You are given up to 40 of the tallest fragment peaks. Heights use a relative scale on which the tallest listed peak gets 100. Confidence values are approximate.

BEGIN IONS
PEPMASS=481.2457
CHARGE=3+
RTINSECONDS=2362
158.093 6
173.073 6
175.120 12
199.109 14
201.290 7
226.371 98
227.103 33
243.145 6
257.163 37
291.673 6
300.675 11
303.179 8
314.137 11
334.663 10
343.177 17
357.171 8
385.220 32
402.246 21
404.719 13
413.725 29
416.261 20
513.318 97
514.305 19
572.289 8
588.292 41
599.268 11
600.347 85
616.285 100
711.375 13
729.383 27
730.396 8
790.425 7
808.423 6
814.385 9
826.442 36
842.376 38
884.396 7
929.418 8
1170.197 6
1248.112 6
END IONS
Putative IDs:
* RLDQCPESPLQR [99%]
Monoisotopic mass: 1440.7143 Da
Explained intensity: 76%
Bonds covered: 8 of 11
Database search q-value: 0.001
Source protein: Keratinocyte proline-rich protein (KPRP, Q5T749)
Protein's organism: Homo sapiens
Order taken from the database: R1-D3, Q4-C5
Marked peaks: 616.285: b5, 513.318: y4, 600.347: y5, 588.292: a5, 842.376: b7, 257.163: y4++, 826.442: y7, 227.103: internal PE, 385.220: b3, 413.725: y7++, 729.383: y6, 416.261: y3, 199.109: internal PE-CO, 404.719: y7-H2O++, 711.375: y6-H2O, 175.120: y1, 599.268: b5-NH3, 300.675: y5++, 314.137: internal PES, 814.385: a7, 303.179: y2, 357.171: b6++, 929.418: b8, 291.673: y5-H2O++, 808.423: y7-H2O, 158.093: y1-NH3

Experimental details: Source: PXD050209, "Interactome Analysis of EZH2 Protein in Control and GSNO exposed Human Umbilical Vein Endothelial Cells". The sample originates from Homo sapiens. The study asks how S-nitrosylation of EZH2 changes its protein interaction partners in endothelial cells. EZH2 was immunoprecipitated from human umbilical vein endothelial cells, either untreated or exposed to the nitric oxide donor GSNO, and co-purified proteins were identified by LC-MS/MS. Protein digestion was performed with trypsin. Data were collected with HCD fragmentation on Orbitrap Exploris 240.